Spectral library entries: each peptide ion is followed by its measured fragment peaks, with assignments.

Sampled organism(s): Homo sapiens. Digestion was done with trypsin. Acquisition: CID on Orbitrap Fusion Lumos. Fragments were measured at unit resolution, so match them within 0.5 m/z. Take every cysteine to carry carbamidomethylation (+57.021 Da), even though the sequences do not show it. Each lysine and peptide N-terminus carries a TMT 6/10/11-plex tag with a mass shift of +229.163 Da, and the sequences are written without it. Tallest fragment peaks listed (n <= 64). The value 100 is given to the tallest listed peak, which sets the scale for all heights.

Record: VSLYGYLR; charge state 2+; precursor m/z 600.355
175.07 10 y1
230.12 43
237.27 5
271.10 12 y2-NH3
301.13 22 a1
329.14 30 b1
330.29 5
375.20 5
376.21 5
416.16 14 b2
450.96 6
473.19 12
479.53 5
486.28 6
487.14 8
488.97 10
491.19 8 y4-NH3
501.20 7 a3
508.15 10 y4
511.23 7 b3-H2O
529.19 32 b3
551.82 6
554.95 6
564.95 12
570.36 5
572.25 7
579.05 18
582.24 12
584.44 6
585.51 13
587.52 9
591.35 61 precursor-H2O²⁺
592.50 5
593.49 7
594.37 9
607.06 10
636.52 16
640.80 7
642.29 6
663.90 12
669.92 6
671.24 25 y5
692.33 25 b4
749.27 62 b5
750.29 9 b5 M+1
784.28 16 y6
871.29 100 y7
872.29 25 y7 M+1
884.30 13
897.75 6
912.31 93 b6
913.31 15 b6 M+1
963.10 6
970.34 20
971.29 8
997.49 6 a7
1025.41 49 b7
1026.40 10 b7 M+1
1041.35 33
1042.36 70
1043.36 26
1044.39 26
1045.36 33
1046.33 7
ID confidence: 0.99

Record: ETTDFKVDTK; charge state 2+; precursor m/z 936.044
359.08 4
376.21 6 y1
433.17 3
460.11 4 b2
476.22 4
477.23 77 y2
478.19 6 y2 M+1
561.17 4 b3
592.26 11 y3
598.31 46 y6²⁺
618.17 4
619.19 5
655.81 3 y7²⁺
676.20 58 b4
677.23 7 b4 M+1
691.29 9 y4
697.81 52 b8²⁺
706.38 3 y8²⁺
719.34 9
748.21 4
756.92 25 y9²⁺
821.37 4
823.30 4 b5
848.38 6
849.48 5
857.09 30
858.14 20
858.84 7
903.47 3
904.57 9
905.48 4
913.09 3
913.99 29
917.92 9
926.91 22 precursor-H2O²⁺
1036.32 3
1038.44 3
1048.52 8 y5
1156.64 6
1180.49 11 b6
1181.44 4 b6 M+1
1194.49 3
1195.58 54 y6
1196.59 10 y6 M+1
1237.45 4
1279.61 11 b7
1280.57 3 b7 M+1
1310.56 6 y7
1376.53 3 b8-H2O
1393.64 8 y8-H2O
1394.57 100 b8
1395.54 26 b8 M+1
1411.62 4 y8
1495.60 4 b9
1512.68 9 y9
1513.64 5 y9 M+1
1641.73 8
1695.67 3
1696.63 4
1712.71 22
1713.73 28
1714.73 10
1715.75 24
1716.74 8
ID confidence: 0.99

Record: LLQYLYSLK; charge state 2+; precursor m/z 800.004
230.12 18
315.18 14 a1
343.15 52 b1
376.15 50 y1
428.28 10 a2
456.23 52 b2
457.28 9 b2 M+1
489.22 26 y2
556.28 11 a3
576.26 70 y3
577.25 8 y3 M+1
584.26 81 b3
585.24 8 b3 M+1
719.27 13
721.39 11 y4-H2O
722.44 13
728.36 14
738.52 12
739.35 100 y4
740.43 10 y4 M+1
746.18 7
747.34 83 b4
748.43 16 b4 M+1
750.75 11
751.57 10
764.13 7
768.38 8
776.52 20
777.38 54
778.52 12
783.39 14
784.18 22
788.18 7
790.70 20 precursor-H2O²⁺
791.37 31
852.38 70 y5
853.41 17 y5 M+1
860.34 76 b5
861.48 17 b5 M+1
984.31 8
995.38 7 a6
1015.43 84 y6
1016.48 16 y6 M+1
1023.42 47 b6
1024.44 14 b6 M+1
1092.51 8 b7-H2O
1110.48 24 b7
1111.44 11 b7 M+1
1126.48 18 y7-NH3
1143.48 65 y7
1144.47 13 y7 M+1
1205.57 34 b8-H2O
1206.53 11
1223.56 7 b8
1256.58 71 y8
1257.59 26 y8 M+1
1369.68 21
1370.70 8
1440.75 21
1441.75 58
1442.74 23
1443.70 33
1444.69 37
1445.78 9
ID confidence: 0.99

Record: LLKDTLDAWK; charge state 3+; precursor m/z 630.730
230.12 10
343.17 7 b1
376.20 18 y1
415.94 5
450.15 6
464.77 100 b4²⁺
499.25 9
515.34 18 b5²⁺
516.35 10
517.21 10
518.34 5
523.75 5
529.28 8
557.57 10
560.12 5
562.20 12 y2
563.04 7
571.89 23 b6²⁺
572.92 9
581.32 7
586.22 9
587.21 39
588.25 7
589.13 6
593.03 10
595.07 8
598.38 7
600.60 6
602.30 16
606.73 9
607.91 8
608.90 9
609.70 10
610.45 7
611.39 7
612.33 26
613.29 9
614.48 9
615.46 9
616.10 8
616.84 9
617.86 6
618.94 19
620.08 9
621.55 23
624.72 18 precursor-H2O³⁺
664.92 15 b8²⁺
712.20 8
745.07 7
748.37 15 y4
749.47 7 y4 M+1
757.86 8 b9²⁺
768.83 72
769.60 8
774.47 15 y9²⁺
830.96 18
858.11 8
859.15 7
866.62 49
867.45 43
868.39 35
962.31 22 y6
963.22 9 y6 M+1
972.35 7
ID confidence: 0.99

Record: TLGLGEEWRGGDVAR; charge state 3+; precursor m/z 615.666
230.09 5
345.16 29 y3
376.23 8
429.78 32
458.73 47 y8²⁺
473.26 34 a3
474.19 7
501.19 6 b3
514.46 5
523.30 20 y9²⁺
536.84 49
537.79 6
572.16 7
573.03 4
574.19 12 y6
576.48 4
580.62 5
582.20 28
583.28 6
584.92 6
586.14 15
587.01 11
588.63 4
589.38 6
594.12 17
595.23 5
599.10 5
600.13 4
601.14 12
603.79 11
604.85 13
606.53 6
609.60 18 precursor-H2O³⁺
620.79 8
629.87 17
636.28 7 b9²⁺
671.27 4 b5
672.34 5
673.29 7
677.43 17
686.44 21
701.38 9 y13²⁺
714.51 5
727.01 4
734.32 7
750.88 100 b12²⁺
757.95 8 y14²⁺
772.32 13 a6
773.37 7
779.16 5
800.27 25 b6 or b13²⁺
801.16 6
808.00 8
808.83 4
821.89 5
834.88 5
835.93 32 b14²⁺
843.99 23
845.02 46
845.94 15
929.33 21 b7
930.34 7 b7 M+1
986.42 4
987.34 4
ID confidence: 0.99

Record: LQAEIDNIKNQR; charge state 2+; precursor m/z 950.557
315.14 7 a1
343.13 10 b1
471.22 11 b2
472.20 5 b2 M+1
501.38 10 y6²⁺
542.18 9 b3
615.67 5
643.27 4 a4
671.30 31 b4
672.31 10 b4 M+1
715.67 6
774.39 14 y4
775.29 6 y4 M+1
784.26 9 b5
785.36 6
799.62 5
863.41 14 b11²⁺
864.34 14
872.11 41
872.95 31
887.41 7 y5
899.32 100 b6
900.28 63 b6 M+1
901.26 8
911.75 6
920.69 51
921.40 16
929.05 10
929.94 8
933.49 18
934.62 4
941.71 44 precursor-H2O²⁺
942.49 48 precursor-NH3²⁺
984.40 12 y6-NH3
985.31 8 y6-NH3 M+1
1001.42 91 y6
1002.46 72 y6 M+1
1003.38 12
1013.32 7 b7
1014.47 5 b7 M+1
1099.36 5 y7-NH3
1116.35 12 y7
1117.51 9 y7 M+1
1127.54 7
1229.44 15 y8
1230.48 13 y8 M+1
1358.62 10 y9
1359.51 7 y9 M+1
1429.55 12 y10
1430.58 12 y10 M+1
1483.70 5 b9
1484.69 4 b9 M+1
1540.60 5 y11-NH3
1541.55 8
1557.66 4 y11
1558.64 12
1671.72 8
1725.72 9 b11
1726.75 11 b11 M+1
1742.63 16
1743.80 33
1744.77 17
1745.77 17
1746.64 12
ID confidence: 0.99